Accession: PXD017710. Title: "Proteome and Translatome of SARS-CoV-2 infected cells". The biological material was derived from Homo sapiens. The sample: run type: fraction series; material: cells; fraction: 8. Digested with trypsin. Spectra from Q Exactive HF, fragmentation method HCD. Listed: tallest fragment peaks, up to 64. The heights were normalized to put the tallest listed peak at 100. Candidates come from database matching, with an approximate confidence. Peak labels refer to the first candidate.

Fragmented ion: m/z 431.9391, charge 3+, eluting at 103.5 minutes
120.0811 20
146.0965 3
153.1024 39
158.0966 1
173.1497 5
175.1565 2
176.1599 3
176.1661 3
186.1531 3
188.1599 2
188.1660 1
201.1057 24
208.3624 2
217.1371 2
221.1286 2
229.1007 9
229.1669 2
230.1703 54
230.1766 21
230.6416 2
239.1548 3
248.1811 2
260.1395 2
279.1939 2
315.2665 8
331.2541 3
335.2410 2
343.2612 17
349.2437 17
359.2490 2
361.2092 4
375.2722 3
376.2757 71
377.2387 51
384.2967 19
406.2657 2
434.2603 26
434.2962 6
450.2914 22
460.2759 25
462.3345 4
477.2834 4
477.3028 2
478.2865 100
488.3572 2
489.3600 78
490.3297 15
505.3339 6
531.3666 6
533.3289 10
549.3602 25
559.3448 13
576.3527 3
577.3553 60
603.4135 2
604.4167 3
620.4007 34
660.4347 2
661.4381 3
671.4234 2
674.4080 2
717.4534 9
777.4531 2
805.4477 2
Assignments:
y1 +K(+229.16): 376.2757
y2 +L: 489.3600
y3 +M: 620.4007
y4 +P: 717.4534
b1 +(+229.16)-F: 377.2387
b2 +T: 478.2865
b3 +V: 577.3553
b4 +P: 674.4080
b5 +M: 805.4477
y1-NH3: 359.2490
b2-H2O: 460.2759
b3-H2O: 559.3448
a1: 349.2437
a2: 450.2914
a3: 549.3602
a5: 777.4531
internal PM-CO: 201.1057
internal PM: 229.1007
immonium F: 120.0811
cleaved tag: 230.1703
Best match: (+229.16)-FTVPMLK(+229.16)
Match probability: 99%
Molecular formula: C56[13C]8H106N10[15N]2O13S
Calculated mass: 1292.7932 Da
Intensity explained: 71%
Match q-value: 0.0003
Source protein: X-ray repair cross-complementing protein 6 (XRCC6, P12956)
Position in protein: 576-582
Organism: Homo sapiens
Precursor neutral mass: 1292.795 Da